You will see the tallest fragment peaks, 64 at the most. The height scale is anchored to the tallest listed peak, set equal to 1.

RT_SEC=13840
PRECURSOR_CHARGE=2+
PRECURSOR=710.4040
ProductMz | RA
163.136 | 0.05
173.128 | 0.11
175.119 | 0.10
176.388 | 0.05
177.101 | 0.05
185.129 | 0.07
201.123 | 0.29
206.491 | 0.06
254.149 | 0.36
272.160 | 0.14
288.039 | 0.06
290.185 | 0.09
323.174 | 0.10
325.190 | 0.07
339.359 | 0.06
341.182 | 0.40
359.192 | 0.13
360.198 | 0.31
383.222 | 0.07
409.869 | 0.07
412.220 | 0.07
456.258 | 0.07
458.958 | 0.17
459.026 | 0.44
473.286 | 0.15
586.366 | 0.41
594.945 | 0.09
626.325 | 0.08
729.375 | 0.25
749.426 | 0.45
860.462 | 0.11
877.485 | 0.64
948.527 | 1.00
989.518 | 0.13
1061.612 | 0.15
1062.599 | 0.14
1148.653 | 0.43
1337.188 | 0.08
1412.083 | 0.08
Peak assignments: y1 at 175.119; y3 at 360.198; y4 at 473.286; y5 at 586.366; y6 at 749.426; y7 at 877.485; y8 at 948.527; y9 at 1061.612; y10 at 1148.653; b3 at 272.160; b4 at 359.192; y4-NH3 at 456.258; y7-NH3 at 860.462; b3-H2O at 254.149; b4-H2O at 341.182; int(SI-CO) at 173.128; int(LA) at 185.129; int(SI) at 201.123
Shortlist:
1. ASISLAQYLINAR (confident, 99%)
PTMs: none; Chemical formula: C63H106N18O19; Precursor mass error: +3.7 ppm; Bond coverage: 9 of 12; Protein: Poly(rC)-binding protein 1 (PCBP1, Q15365); Observed mass: 1418.793 Da

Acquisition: The sample originates from Homo sapiens. Experimental condition: strain: U2OS; material: whole cell lysate; method: SILAC (light vs heavy arginine), Q Exactive Top10 DDA. Fragmentation by HCD.